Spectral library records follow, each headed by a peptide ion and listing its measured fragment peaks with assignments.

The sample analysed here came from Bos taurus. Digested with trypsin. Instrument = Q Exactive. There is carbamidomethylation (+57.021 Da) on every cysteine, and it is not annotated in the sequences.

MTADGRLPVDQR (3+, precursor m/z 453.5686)
101.072 47 imm. Q
102.056 30
104.054 514 imm. M
110.072 58
112.076 66
112.088 28 imm. R-NH3
120.081 70
129.103 76
130.087 43
145.098 43
147.059 169
147.113 75
155.119 116
158.093 43 y1-NH3
158.101 38
160.080 437
175.054 365
175.120 201 y1
189.088 34
200.140 32
201.124 39
202.451 41
202.456 33
203.122 287
205.101 203 a2
215.086 66 b2-H2O
228.135 46
229.102 37
231.117 79
233.096 100 b2
251.151 31
274.123 46
285.168 37 y2-H2O
286.152 47 y2-NH3
302.311 68
303.179 999 y2
304.163 31
307.649 43
349.184 78
375.200 123
403.210 31
414.179 39
418.235 36
470.771 273 y8^2
504.243 228
528.285 79 y9^2
563.804 280 y10^2
614.292 31
614.327 495 y5
615.274 89
619.319 38
632.302 463
638.364 137
655.391 28
673.369 47
674.372 89
694.355 28
727.412 34 y6
731.370 308
753.391 54
805.413 114
824.429 204
925.477 231
935.462 29
Reliability: confident, 99%

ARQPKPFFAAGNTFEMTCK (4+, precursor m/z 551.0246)
102.056 98 imm. E
103.055 59
104.054 84 imm. M
110.072 68
120.082 999 imm. F
129.103 180 y1-H2O
136.076 124
147.114 123 y1
159.092 188
173.129 382
175.120 86
185.166 210
201.124 308
213.161 91
217.134 79 int(PF-CO)
221.129 108 int(TF-CO)
228.147 75 b2
245.129 100 int(PF)
249.124 70 int(TF)
262.087 62 int(TC)
302.314 179
307.145 259 y2
312.693 106
314.209 96
325.701 161
338.708 200
339.205 63
345.124 77
351.717 57
356.205 120 b3
360.230 307
372.230 139
381.235 216
394.243 62
402.756 190
408.193 281 y3
414.756 65
415.226 74
424.259 62
496.604 57
509.261 104
522.294 117 b9^2
525.318 87
539.234 308 y4
541.312 139
542.783 88
542.831 81
546.008 122
557.813 90 b10^2
581.354 123 b5
586.324 86 b11^2
601.334 101
626.364 157
643.346 198 b12^2
650.267 154 y5-H2O
668.276 618 y5
684.865 135 b13-H2O^2
693.870 118 b13^2
700.402 101
732.393 55
811.434 78
815.345 155 y6
829.446 105
900.518 336
Reliability: confident, 99%

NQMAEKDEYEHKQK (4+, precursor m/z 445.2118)
102.056 54 imm. E
104.054 75 imm. M
110.072 56 imm. H
115.051 26
129.103 229 y1-H2O
130.087 41 y1-NH3
132.077 87
136.076 75 imm. Y
147.114 50 y1
149.046 53
167.046 31
167.056 125
167.082 34
173.093 49
175.091 37
184.072 24
201.088 36
202.019 26
202.024 32
209.057 39
223.065 26
225.044 36
226.083 51 b2-NH3
240.135 50
243.110 39 b2
247.072 55
257.162 27 y2-H2O
258.146 34 y2-NH3
264.099 50
266.162 29
270.667 65 y4^2
275.172 48 y2
281.060 23
295.076 45
298.087 47
302.312 48
323.071 39
340.098 36
341.019 89
342.999 26
359.030 999
380.429 32
380.680 34
403.268 56 y3
416.721 53 y6^2
420.440 24
422.190 23
429.090 149
436.698 25
439.216 42
463.229 25
468.898 157 y11^3
472.238 33 y7-H2O^2
481.242 34 y7^2
512.579 59 y12^3
538.756 83 y8^2
540.327 52 y4
549.590 42
602.804 58 y9^2
658.319 25 y10-H2O^2
667.325 37 y10^2
669.371 28 y5
702.844 55 y11^2
1076.506 25 y8
Reliability: confident, 99%

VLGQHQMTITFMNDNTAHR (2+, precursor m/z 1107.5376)
110.072 246 imm. H
123.057 159
123.112 188
123.168 119
175.120 560 y1
185.166 64 a2
213.161 153 b2
266.126 200 int(QH)
287.209 62
302.308 500
302.319 227
312.179 142 y2
383.217 137 y3
398.242 64 b4
451.207 61 int(GQHQ)
507.305 333 a5
535.301 469 b5
552.328 122
598.308 520 y5
663.359 665 b6
713.335 155 y6
794.401 478 b7
827.378 301 y7
877.438 126 b8-H2O
895.447 238 b8
908.918 433 y15^2
958.418 333 y8
963.976 116
990.521 229 b9-H2O
1001.459 239 y17^2
1006.489 383
1008.535 388 b9
1030.636 172
1042.636 104
1057.997 162 y18^2
1060.408 107
1060.651 175
1071.665 144
1072.648 290
1077.172 100
1081.171 105
1087.168 63
1089.672 183
1090.018 135
1090.664 306
1091.570 123 b10-H2O
1098.532 169 p-H2O^2
1098.684 112
1098.935 94
1099.026 828 p-NH3^2
1102.436 212
1102.688 307
1105.488 492 y9
1109.581 137 b10
1131.561 133
1206.536 999 y10
1238.638 66 b11-H2O
1319.621 428 y11
1420.669 746 y12
1551.709 692 y13
1617.759 64
1662.750 136 y14-NH3
1679.769 486 y14
1816.833 126 y15
Reliability: confident, 99%